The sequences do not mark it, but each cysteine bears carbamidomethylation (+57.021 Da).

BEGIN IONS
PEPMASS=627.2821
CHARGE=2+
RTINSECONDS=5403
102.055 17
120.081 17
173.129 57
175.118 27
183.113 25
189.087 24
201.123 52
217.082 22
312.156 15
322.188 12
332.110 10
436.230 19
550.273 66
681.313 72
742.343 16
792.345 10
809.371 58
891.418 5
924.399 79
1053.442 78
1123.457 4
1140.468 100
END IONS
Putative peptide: ISEDQMNNFR
Posterior probability: 99%
Bonds covered: 9 of 9
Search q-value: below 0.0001
Protein: Pyruvate dehydrogenase E1 component (aceE, Q88QZ5)
Location: 152-161
Neutral mass: 1252.550 Da
Stretches of unproven order: none
Peak labels: 1140.468 [y9]; 924.399 [y7]; 1053.442 [y8]; 681.313 [y5]; 550.273 [y4]; 809.371 [y6]; 173.129 [a2]; 201.123 [b2]; 175.118 [y1]; 183.113 [b2-H2O]; 189.087 [SE-CO internal]; 217.082 [SE internal]; 436.230 [y3]; 120.081 [immonium F]; 102.055 [immonium E]; 312.156 [b3-H2O]; 322.188 [y2]; 792.345 [y6-NH3]; 332.110 [SED internal]

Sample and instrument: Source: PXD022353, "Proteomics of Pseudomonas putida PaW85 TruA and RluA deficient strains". Organism of origin: Pseudomonas putida KT2440. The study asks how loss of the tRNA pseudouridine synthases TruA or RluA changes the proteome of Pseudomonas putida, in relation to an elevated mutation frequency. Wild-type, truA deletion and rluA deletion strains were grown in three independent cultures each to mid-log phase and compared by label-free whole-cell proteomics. Sample conditions: strain: PaW85 (KT2440 isogenic); material: whole cells; genotype: rluA deletion; medium: M9 glucose + casamino acids; time: mid-log phase. The proteins had been digested by trypsin. The instrument used was LTQ Orbitrap XL.